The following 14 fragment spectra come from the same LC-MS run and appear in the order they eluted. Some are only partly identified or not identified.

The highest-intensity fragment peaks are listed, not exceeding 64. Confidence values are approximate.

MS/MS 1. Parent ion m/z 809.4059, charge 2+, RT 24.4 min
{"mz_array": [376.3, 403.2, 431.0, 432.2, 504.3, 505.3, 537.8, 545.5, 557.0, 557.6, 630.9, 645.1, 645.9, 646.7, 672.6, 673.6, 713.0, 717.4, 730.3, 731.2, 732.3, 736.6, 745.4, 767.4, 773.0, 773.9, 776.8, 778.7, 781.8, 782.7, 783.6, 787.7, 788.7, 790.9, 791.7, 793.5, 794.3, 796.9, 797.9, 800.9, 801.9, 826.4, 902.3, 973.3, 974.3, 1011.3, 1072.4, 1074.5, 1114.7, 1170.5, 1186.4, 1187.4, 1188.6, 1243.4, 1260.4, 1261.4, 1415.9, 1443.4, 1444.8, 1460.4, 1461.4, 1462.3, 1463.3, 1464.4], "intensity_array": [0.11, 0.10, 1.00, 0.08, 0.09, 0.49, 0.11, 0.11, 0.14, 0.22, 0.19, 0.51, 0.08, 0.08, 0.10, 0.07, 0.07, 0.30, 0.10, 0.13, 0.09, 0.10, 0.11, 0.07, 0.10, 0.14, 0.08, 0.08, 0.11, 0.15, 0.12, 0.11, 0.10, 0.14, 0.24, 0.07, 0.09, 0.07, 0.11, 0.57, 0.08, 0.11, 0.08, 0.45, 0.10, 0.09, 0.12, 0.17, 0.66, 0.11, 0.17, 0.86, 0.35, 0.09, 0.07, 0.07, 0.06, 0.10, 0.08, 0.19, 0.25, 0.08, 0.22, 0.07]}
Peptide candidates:
* (tmt)-N(deam)SLQQGDVDGAQR (good)
Cleavages seen: 4 of 12
Precursor neutral mass: 1616.797 Da
Stretches of unproven order: N1-S2, L3-D7, G10-R13
Explained peaks: y4 (431.0), y6 (645.1), y11 (1186.4), b7 (973.3), b8 (1072.4), b9 (1187.4), y6 iso1 (645.9), b7 iso1 (974.3), b9 iso1 (1188.6)

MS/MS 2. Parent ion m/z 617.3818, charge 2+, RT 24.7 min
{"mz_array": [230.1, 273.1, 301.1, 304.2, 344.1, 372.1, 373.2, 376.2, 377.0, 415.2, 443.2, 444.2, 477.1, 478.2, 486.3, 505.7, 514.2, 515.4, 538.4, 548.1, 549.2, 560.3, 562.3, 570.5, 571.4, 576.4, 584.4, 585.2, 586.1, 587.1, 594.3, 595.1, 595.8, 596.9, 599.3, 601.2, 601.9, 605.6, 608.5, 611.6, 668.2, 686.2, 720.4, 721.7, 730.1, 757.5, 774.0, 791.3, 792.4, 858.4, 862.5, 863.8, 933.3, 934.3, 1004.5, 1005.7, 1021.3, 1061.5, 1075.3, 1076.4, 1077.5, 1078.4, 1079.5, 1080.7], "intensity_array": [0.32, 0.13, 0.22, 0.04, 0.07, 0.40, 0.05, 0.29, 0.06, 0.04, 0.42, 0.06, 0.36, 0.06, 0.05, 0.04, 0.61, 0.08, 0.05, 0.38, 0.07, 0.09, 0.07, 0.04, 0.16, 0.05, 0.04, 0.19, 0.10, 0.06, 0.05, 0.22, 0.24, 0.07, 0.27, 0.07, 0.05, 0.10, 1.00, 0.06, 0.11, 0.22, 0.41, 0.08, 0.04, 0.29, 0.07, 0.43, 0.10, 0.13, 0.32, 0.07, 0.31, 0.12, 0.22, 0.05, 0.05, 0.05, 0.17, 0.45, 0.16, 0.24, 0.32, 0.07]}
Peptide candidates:
* (tmt)-AAAATAATK(tmt) (firm)
Cleavages seen: 7 of 8
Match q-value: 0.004
Precursor neutral mass: 1232.749 Da
Stretches of unproven order: T5-A6
Explained peaks: y1 (376.2), y2 (477.1), y3 (548.1), y5 (720.4), y6 (791.3), y7 (862.5), y8 (933.3), b1 (301.1), b2 (372.1), b3 (443.2), b4 (514.2), b6 (686.2), b7 (757.5), b8 (858.4), y4-18 (601.2), b6-18 (668.2), a1 (273.1), a2 (344.1), a3 (415.2), precursor-18^2 (608.5), b2 iso1 (373.2), y1 iso1 (377.0), b3 iso1 (444.2), y2 iso1 (478.2), y3 iso1 (549.2), y6 iso1 (792.4), y8 iso1 (934.3)

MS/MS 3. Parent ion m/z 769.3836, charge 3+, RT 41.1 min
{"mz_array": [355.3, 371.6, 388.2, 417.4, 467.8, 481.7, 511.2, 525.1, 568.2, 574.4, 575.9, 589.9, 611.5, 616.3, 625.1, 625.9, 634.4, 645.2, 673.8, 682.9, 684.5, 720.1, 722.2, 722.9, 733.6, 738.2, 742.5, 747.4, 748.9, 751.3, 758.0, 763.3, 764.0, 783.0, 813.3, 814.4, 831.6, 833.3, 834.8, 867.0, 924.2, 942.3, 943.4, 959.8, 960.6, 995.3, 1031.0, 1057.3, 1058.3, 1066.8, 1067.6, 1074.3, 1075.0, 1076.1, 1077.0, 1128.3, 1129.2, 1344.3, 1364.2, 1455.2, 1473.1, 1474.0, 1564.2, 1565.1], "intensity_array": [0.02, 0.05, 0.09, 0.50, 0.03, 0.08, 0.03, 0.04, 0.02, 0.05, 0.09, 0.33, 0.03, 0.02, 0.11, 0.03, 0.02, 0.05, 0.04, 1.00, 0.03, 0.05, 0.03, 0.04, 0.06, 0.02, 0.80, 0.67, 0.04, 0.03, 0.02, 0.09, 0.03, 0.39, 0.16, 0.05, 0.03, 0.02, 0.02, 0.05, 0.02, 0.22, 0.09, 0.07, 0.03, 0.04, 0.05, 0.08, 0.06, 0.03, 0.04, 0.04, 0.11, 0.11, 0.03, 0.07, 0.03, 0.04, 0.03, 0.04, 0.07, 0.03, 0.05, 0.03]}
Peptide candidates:
* (tmt)-K(tmt)MDESEAN(deam)EAPAGEAAAR (firm)
Cleavages seen: 12 of 17
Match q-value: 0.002
Precursor neutral mass: 2305.129 Da
Stretches of unproven order: K1-D3, S5-E6, G13-E14, A17-R18
Explained peaks: y4 (388.2), y6 (574.4), y7 (645.2), y8 (742.5), y8^2 (371.6), y9 (813.3), y10 (942.3), y12 (1128.3), b3 (833.3), b3^2 (417.4), b4^2 (481.7), b6^2 (589.9), b7^2 (625.1), b8^2 (682.9), b9^2 (747.4), b10^2 (783.0), b11^2 (831.6), b12^2 (867.0), b14^2 (959.8), b15^2 (995.3), b16^2 (1031.0), precursor-18^3 (763.3), y9 iso1 (814.4), y10 iso1 (943.4), y12 iso1 (1129.2)

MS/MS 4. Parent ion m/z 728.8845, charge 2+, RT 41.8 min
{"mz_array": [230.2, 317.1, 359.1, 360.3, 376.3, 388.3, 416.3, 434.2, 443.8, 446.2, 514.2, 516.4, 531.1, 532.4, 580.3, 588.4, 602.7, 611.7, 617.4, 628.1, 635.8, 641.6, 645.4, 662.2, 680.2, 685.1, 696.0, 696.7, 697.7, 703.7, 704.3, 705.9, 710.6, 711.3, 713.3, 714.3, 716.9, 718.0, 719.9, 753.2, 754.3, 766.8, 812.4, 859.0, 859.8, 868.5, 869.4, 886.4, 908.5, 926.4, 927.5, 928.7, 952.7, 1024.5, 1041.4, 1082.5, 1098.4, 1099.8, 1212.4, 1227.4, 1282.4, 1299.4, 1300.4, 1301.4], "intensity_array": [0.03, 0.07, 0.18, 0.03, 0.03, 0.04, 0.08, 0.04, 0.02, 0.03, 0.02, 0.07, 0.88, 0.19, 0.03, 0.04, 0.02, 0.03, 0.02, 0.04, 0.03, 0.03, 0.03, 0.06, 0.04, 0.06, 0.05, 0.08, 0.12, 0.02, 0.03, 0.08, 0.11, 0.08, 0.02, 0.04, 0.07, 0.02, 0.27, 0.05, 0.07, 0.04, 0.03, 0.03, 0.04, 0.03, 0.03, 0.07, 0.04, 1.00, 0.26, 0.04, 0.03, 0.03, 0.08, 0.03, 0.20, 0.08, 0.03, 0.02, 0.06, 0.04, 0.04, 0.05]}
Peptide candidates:
* (tmt)-SVN(deam)GGPGSPDLAR (firm)
Cleavages seen: 7 of 12
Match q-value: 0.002
Precursor neutral mass: 1455.754 Da
Stretches of unproven order: P6-S8, P9-D10, L11-R13
Explained peaks: y3 (359.1), y8 (812.4), y10 (926.4), y11 (1041.4), b1 (317.1), b2 (416.3), b3 (531.1), b4 (588.4), b5 (645.4), b8 (886.4), b10 (1098.4), y10-18 (908.5), y11-17 (1024.5), b3-17 (514.2), a2 (388.3), a6 (714.3), precursor-18^2 (719.9), y3 iso1 (360.3), y10 iso1 (927.5)

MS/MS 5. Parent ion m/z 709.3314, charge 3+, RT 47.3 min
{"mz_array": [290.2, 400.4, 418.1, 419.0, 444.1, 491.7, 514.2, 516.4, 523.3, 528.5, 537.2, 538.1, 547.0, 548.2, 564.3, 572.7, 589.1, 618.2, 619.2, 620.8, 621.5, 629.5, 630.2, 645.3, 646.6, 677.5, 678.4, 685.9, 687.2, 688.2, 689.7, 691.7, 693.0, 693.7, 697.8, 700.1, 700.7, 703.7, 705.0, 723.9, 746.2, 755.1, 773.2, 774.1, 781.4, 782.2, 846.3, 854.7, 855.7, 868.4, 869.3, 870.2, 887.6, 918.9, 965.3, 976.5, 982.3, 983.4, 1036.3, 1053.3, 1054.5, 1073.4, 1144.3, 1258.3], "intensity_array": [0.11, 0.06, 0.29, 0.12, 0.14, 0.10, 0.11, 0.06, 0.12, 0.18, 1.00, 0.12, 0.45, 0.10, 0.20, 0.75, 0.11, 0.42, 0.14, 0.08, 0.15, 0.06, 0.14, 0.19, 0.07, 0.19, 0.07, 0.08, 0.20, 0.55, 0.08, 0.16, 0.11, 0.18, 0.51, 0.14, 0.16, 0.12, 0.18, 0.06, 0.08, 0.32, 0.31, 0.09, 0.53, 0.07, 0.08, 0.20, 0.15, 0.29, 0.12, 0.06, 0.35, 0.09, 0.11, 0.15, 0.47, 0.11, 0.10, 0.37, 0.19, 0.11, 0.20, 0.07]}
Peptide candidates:
* (tmt)-QASEQNWANYSAEQN(deam)R (good)
Cleavages seen: 13 of 15
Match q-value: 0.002
Precursor neutral mass: 2124.972 Da
Stretches of unproven order: Q1-S3
Explained peaks: y2 (290.2), y3 (418.1), y4 (547.0), y5 (618.2), y6 (705.0), y7 (868.4), y8 (982.3), y8^2 (491.7), y9 (1053.3), y11^2 (677.5), b3 (516.4), b4 (645.3), b5 (773.2), b6 (887.6), b7 (1073.4), b7^2 (537.2), b8 (1144.3), b8^2 (572.7), b9 (1258.3), b9^2 (630.2), b11^2 (755.1), b13^2 (854.7), b14^2 (918.9), b15^2 (976.5), y6-18 (687.2), y6-17 (688.2), b12-18^2 (781.4), b9-18^2 or y10^2 (620.8), y4 iso1 (548.2), y5 iso1 (619.2), b5 iso1 (774.1), y8 iso1 (983.4)

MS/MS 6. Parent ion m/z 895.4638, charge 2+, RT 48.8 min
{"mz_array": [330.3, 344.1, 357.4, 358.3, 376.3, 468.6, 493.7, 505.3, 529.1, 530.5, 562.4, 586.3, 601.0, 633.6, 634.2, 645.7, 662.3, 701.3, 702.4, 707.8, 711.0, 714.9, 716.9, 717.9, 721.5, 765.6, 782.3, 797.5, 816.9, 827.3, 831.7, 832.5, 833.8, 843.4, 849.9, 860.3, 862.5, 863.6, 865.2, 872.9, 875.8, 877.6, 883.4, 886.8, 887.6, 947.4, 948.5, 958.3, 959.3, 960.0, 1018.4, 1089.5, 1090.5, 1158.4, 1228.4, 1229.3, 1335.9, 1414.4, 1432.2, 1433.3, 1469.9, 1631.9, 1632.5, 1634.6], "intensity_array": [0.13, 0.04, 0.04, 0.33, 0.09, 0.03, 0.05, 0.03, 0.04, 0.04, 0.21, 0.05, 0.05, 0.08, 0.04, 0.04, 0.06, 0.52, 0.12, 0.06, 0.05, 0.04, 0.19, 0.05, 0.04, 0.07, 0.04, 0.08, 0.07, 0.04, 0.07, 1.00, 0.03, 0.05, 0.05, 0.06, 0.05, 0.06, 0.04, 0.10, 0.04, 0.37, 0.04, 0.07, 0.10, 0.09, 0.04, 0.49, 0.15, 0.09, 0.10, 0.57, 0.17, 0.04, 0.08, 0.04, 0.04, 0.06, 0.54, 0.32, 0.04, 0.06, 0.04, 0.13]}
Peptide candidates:
* (tmt)-QPMN(deam)AADGAAAGEK(tmt) (firm)
Cleavages seen: 10 of 13
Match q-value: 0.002
Precursor neutral mass: 1788.913 Da
Stretches of unproven order: P2-M3, G8-A10
Explained peaks: y1 (376.3), y2 (505.3), y3 (562.4), y4 (633.6), y7 (832.5), y8 (947.4), y9 (1018.4), y10 (1089.5), y13^2 (716.9), b3 (586.3), b4 (701.3), b6 (843.4), b7 (958.3), b11 (1228.4), a1 (330.3), b1 or y1-18 (358.3), b4 iso1 (702.4), y8 iso1 (948.5), b7 iso1 (959.3), y10 iso1 (1090.5), b11 iso1 (1229.3)

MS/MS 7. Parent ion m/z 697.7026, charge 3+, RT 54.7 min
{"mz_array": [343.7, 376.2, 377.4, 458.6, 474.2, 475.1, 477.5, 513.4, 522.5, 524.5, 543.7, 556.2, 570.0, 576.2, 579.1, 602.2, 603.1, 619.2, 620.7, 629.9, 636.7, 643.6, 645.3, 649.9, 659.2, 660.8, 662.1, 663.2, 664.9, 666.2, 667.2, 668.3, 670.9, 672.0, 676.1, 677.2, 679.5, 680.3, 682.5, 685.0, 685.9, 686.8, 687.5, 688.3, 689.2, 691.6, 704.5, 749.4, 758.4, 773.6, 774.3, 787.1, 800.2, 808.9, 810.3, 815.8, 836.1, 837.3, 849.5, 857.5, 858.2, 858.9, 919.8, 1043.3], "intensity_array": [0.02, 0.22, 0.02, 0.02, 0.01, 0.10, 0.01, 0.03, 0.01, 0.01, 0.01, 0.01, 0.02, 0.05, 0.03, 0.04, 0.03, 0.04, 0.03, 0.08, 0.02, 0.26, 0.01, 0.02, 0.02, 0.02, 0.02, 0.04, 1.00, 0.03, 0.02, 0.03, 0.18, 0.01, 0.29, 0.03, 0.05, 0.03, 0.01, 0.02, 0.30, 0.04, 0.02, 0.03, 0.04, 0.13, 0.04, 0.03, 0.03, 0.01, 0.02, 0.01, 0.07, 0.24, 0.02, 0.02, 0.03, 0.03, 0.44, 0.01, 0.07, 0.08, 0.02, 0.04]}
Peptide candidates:
* (tmt)-VEN(deam)SNPTANTEQTVK(tmt) (fair)
* (tmt)-VENSN(deam)PTANTEQTVK(tmt) (speculative)
Precursor neutral mass: 2090.086 Da
Explained peaks (top candidate): y1 (376.2), y2 (475.1), y3 (576.2), y4 (704.5), b5 (774.3), b8 (1043.3), b9^2 (579.1), b10^2 (629.9), b12^2 (758.4), b13^2 (808.9), b14-18^2 (849.5), precursor-18^3 (691.6)

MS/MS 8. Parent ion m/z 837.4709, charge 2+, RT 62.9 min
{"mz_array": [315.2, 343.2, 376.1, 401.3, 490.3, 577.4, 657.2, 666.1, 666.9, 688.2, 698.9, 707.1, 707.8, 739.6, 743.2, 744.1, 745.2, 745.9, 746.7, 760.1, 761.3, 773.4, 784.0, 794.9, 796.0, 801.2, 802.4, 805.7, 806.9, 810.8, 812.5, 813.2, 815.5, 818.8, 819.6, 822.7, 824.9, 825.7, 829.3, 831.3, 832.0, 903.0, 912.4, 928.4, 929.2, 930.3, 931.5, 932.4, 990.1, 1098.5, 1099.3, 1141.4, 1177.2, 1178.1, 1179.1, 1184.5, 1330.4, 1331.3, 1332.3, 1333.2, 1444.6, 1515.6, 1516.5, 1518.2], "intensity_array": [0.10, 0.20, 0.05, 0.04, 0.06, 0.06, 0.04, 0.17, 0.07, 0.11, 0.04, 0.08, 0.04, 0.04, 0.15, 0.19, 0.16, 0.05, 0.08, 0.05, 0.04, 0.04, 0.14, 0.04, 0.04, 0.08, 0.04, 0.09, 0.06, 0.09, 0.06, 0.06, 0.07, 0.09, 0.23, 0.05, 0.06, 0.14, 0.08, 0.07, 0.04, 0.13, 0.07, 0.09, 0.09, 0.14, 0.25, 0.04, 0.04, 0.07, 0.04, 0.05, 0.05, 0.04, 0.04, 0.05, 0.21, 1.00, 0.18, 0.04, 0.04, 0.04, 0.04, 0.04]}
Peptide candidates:
* (tmt)-IPSTDANPASGGK(tmt) at M+1 (firm)
Cleavages seen: 4 of 12
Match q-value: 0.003
Precursor neutral mass: 1672.927 Da (M+1 peak)
Stretches of unproven order: P2-D5, A6-N7, P8-G12
Explained peaks: y1 (376.1), y6 (745.2), y8 (930.3), y12 (1330.4), y12^2 (666.1), b1 (343.2), b5 (743.2), b7 (928.4), y8-18 (912.4)

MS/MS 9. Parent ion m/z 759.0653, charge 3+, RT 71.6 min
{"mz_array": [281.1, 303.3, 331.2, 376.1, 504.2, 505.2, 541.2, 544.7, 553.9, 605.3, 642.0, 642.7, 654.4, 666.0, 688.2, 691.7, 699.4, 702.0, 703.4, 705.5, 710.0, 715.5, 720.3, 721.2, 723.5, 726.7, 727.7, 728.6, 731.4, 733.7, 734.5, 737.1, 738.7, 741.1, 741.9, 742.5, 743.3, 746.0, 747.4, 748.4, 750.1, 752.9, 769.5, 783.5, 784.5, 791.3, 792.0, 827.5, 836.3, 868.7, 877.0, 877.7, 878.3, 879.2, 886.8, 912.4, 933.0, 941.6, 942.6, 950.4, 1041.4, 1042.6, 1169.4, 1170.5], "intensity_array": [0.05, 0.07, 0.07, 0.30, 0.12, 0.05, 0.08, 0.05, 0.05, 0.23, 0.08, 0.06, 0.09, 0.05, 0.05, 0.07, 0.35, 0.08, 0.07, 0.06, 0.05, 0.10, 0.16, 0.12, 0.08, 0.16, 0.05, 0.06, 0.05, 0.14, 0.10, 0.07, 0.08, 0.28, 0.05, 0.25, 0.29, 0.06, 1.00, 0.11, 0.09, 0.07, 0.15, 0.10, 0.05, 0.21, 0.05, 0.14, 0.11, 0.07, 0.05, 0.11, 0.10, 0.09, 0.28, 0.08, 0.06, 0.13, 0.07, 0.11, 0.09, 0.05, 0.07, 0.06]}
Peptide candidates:
* (tmt)-TPIIEEEQNNSAN(deam)TQK(tmt) (good)
Cleavages seen: 13 of 15
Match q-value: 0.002
Precursor neutral mass: 2274.174 Da
Stretches of unproven order: P2-I3
Explained peaks: y1 (376.1), y2 (504.2), y3 (605.3), y4 (720.3), y5 (791.3), y6 (878.3), y8^2 (553.9), b1 (331.2), b3 (541.2), b4 (654.4), b5 (783.5), b6 (912.4), b7 (1041.4), b8 (1169.4), b10^2 (699.4), b11^2 (743.3), b13^2 (836.3), b14^2 (886.8), b15^2 (950.4), y8-18^2 (544.7), b11-18^2 (733.7), y2 iso1 (505.2), b5 iso1 (784.5), b7 iso1 (1042.6), b8 iso1 (1170.5)

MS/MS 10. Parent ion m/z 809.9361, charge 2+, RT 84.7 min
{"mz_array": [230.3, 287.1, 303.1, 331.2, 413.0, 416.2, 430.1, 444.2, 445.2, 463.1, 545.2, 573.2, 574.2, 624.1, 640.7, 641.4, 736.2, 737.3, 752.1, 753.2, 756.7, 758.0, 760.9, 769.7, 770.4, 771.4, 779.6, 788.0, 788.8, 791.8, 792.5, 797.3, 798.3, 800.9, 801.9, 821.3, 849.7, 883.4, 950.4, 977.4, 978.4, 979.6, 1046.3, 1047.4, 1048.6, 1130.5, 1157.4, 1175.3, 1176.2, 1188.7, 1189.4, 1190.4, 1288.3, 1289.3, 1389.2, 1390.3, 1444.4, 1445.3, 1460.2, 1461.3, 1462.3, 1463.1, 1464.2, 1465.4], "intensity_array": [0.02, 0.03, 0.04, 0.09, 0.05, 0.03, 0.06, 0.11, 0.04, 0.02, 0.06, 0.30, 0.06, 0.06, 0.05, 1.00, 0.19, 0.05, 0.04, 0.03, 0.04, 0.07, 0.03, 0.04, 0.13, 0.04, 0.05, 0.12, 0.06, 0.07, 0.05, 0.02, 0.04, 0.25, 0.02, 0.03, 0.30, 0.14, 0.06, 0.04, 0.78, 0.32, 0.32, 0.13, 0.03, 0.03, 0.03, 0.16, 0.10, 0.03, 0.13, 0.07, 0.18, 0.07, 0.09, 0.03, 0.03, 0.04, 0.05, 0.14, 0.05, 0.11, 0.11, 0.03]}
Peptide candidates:
* (tmt)-TIEYLQ(deam)PNPASR (firm)
Cleavages seen: 7 of 11
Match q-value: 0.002
Precursor neutral mass: 1617.858 Da
Stretches of unproven order: P7-N8, P9-R12
Explained peaks: y4 (430.1), y6 (641.4), y7 (770.4), y8 (883.4), y9 (1046.3), y10 (1175.3), y11 (1288.3), b1 (331.2), b2 (444.2), b3 (573.2), b4 (736.2), b6 (978.4), b8 (1189.4), y7-18 (752.1), y10-18 (1157.4), a1 (303.1), a2 (416.2), a3 (545.2), a5 (821.3), a6 (950.4), precursor-18^2 (800.9), b2 iso1 (445.2), b3 iso1 (574.2), b4 iso1 (737.3), y7 iso1 (771.4), b6 iso1 (979.6), y9 iso1 (1047.4), y10 iso1 (1176.2), b8 iso1 (1190.4), y11 iso1 (1289.3)

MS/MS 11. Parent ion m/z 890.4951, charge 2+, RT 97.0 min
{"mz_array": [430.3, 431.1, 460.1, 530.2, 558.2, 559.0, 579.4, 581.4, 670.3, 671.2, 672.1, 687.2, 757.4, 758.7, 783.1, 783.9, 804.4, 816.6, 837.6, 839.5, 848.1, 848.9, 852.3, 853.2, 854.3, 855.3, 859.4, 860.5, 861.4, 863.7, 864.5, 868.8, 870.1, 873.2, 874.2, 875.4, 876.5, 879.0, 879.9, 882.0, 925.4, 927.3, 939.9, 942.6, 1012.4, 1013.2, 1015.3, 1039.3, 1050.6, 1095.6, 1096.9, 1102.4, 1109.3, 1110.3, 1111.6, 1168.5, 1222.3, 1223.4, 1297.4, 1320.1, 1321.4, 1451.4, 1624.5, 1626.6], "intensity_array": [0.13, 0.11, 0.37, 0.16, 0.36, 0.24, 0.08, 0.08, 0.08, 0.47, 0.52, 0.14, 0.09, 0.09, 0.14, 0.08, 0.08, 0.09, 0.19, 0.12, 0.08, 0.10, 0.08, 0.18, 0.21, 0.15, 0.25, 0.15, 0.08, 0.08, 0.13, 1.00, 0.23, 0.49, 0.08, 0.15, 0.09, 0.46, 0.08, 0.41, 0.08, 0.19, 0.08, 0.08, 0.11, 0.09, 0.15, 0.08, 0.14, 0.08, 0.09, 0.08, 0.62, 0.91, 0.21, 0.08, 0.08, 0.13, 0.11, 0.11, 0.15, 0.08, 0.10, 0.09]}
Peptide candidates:
* (tmt)-SLQLPASPAPEPSTR (firm)
Cleavages seen: 8 of 14
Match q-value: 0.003
Precursor neutral mass: 1778.976 Da
Stretches of unproven order: S1-L2, A9-E11, P12-R15
Explained peaks: y4 (460.1), y7 (757.4), y8 (854.3), y10 (1012.4), y11 (1109.3), b2 (430.3), b3 (558.2), b4 (671.2), b6 (839.5), a3 (530.2), y10 iso1 (1013.2)

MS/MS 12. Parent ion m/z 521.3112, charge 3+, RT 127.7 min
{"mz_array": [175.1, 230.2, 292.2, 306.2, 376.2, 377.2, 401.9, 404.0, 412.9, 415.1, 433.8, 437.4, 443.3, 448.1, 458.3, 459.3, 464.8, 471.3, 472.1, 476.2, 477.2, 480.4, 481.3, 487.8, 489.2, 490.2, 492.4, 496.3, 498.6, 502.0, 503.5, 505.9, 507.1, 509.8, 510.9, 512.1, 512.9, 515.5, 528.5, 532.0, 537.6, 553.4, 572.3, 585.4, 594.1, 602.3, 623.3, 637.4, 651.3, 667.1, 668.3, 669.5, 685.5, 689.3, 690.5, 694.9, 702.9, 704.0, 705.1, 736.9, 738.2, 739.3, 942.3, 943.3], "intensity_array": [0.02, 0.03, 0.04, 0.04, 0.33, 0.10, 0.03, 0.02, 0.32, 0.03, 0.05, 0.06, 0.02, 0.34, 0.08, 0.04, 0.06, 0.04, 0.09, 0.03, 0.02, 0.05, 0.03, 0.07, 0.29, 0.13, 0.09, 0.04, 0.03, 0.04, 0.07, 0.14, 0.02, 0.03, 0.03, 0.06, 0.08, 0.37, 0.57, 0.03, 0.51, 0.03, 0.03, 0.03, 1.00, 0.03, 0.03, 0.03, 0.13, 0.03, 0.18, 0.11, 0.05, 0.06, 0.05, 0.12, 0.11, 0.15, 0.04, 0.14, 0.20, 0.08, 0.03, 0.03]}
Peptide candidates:
* (tmt)-GDTGEIASLLK(tmt) (good)
Cleavages seen: 5 of 10
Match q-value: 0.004
Precursor neutral mass: 1560.912 Da
Stretches of unproven order: G1-G4, I6-S8
Explained peaks: y1 (376.2), y2 (489.2), y3 (602.3), y7^2 (502.0), b5 (689.3), b9^2 (537.6), b10^2 (594.1), b9-18^2 (528.5), precursor-18^3 (515.5), y1 iso1 (377.2)

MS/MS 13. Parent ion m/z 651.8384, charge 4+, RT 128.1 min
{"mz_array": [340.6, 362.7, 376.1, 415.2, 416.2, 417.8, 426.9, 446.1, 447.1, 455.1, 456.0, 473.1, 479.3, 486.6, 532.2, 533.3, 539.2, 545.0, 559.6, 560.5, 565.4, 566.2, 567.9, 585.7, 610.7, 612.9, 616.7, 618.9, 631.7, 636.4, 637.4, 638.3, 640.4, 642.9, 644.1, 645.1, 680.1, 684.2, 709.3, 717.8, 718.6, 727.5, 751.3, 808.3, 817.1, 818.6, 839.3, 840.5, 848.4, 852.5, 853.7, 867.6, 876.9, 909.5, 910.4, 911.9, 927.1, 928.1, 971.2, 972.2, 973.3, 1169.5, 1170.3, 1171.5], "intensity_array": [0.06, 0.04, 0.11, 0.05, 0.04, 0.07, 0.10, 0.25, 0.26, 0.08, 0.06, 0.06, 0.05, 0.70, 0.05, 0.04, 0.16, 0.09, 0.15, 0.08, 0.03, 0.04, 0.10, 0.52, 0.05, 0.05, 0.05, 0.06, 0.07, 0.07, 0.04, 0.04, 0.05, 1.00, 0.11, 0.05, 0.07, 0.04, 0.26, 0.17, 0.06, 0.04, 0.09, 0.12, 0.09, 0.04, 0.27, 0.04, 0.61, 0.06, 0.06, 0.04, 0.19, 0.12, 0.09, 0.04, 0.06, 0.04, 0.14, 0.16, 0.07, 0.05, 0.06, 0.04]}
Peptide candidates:
* (tmt)-GQPPAATGPGADGQPTPPWITMAR at M+1 (good)
Cleavages seen: 7 of 23
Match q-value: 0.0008
Precursor neutral mass: 2603.324 Da (M+1 peak)
Stretches of unproven order: G1-Q2, P3-A6, P9-A11, D12-Q14, P15-T16, P17-R24
Explained peaks: y8 (971.2), y8^2 (486.6), y10 (1169.5), y10^2 (585.7), y16^2 (848.4), y17^2 (876.9), y18^2 (927.1), b2 (415.2), b6 (751.3), b6^2 (376.1), b7 (852.5), b7^2 (426.9), b8 (909.5), b11^2 (567.9), b14^2 (717.8), b16^2 (817.1), y16-17^2 or y16-18^2 (839.3)

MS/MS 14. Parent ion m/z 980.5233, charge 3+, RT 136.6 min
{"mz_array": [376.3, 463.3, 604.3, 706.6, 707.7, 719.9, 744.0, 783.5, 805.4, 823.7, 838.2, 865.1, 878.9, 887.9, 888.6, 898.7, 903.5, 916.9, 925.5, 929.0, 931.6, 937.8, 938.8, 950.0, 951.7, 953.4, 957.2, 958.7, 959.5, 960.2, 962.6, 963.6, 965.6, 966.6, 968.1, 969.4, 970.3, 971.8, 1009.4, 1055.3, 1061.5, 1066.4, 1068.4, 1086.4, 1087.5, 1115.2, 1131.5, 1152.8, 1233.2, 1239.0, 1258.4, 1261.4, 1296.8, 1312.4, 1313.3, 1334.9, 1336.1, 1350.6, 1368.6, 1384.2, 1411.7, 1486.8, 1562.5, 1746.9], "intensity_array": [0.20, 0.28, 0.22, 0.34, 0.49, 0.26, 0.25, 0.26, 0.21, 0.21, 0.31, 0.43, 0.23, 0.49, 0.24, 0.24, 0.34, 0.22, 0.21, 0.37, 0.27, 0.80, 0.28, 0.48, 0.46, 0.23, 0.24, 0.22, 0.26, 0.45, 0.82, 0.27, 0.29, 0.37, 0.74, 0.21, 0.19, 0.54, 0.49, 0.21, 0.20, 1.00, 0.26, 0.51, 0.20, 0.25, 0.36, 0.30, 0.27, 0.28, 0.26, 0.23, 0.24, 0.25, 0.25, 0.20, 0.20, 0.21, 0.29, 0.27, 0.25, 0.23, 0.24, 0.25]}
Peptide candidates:
* (tmt)-HHVIQELPLDNTFVGGC(cam)DTLSK(tmt) at M+1 (firm)
Cleavages seen: 11 of 21
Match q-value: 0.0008
Precursor neutral mass: 2938.548 Da (M+1 peak)
Stretches of unproven order: H1-L7, P8-L9, G16-D18, T19-L20
Explained peaks: y1 (376.3), y2 (463.3), y7 (1009.4), y8 (1066.4), y10 (1312.4), y11^2 (707.7), b7 (1086.4), b9 (1296.8), b10 (1411.7), b10^2 (706.6), b13^2 (887.9), b15^2 (965.6), b18^2 (1131.5), b20^2 (1239.0), b7 iso1 (1087.5), y10 iso1 (1313.3)

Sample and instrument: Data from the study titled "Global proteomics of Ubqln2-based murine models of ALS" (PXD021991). Species in the dataset: Homo sapiens and Mus musculus. Sample conditions: material: hippocampus; tmt channels: Ubqln2 knockout and wild type littermates mixed; method: TMT10-plex SPS-MS3, Orbitrap Fusion; fraction: 7. Digestion protease: trypsin. MS2 fragmentation method: CID. The fragment scans are low resolution (about ±0.5 m/z).